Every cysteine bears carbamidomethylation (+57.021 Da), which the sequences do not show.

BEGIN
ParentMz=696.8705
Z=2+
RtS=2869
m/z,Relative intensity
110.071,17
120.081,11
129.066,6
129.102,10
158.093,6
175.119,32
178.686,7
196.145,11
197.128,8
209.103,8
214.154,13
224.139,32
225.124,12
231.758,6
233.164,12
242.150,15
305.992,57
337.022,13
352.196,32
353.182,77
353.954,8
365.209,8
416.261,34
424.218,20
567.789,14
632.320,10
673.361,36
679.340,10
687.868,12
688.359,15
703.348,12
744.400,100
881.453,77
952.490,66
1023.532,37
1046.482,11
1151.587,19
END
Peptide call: QLQAAHAQEQIR
Posterior probability: 99%
Modifications: none; Monoisotopic mass: 1391.7270 Da; Precursor error: -0.4 ppm
Labelled peaks: 175.12 = y_1+ +R, 416.26 = y_3+ +QI, 673.36 = y_5+ +QE, 744.40 = y_6+ +A, 881.45 = y_7+ +H, 952.49 = y_8+ +A, 1023.53 = y_9+ +A, 1151.59 = y_10+ +Q, 242.15 = b_2+ +QL, 158.09 = y_1-NH3+, 567.79 = y_10-NH3++, 224.14 = b_2-H2O+, 225.12 = b_2-NH3+, 352.20 = b_3-H2O+, 353.18 = b_3-NH3+, 424.22 = b_4-NH3+, 632.32 = b_6-NH3+, 703.35 = b_7-NH3+, 214.15 = a_2+, 687.87 = p-H2O++, 688.36 = p-NH3++, 209.10 = int AH, 110.07 = imm H

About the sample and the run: Species sampled: Homo sapiens. The spectra were recorded with HCD fragmentation.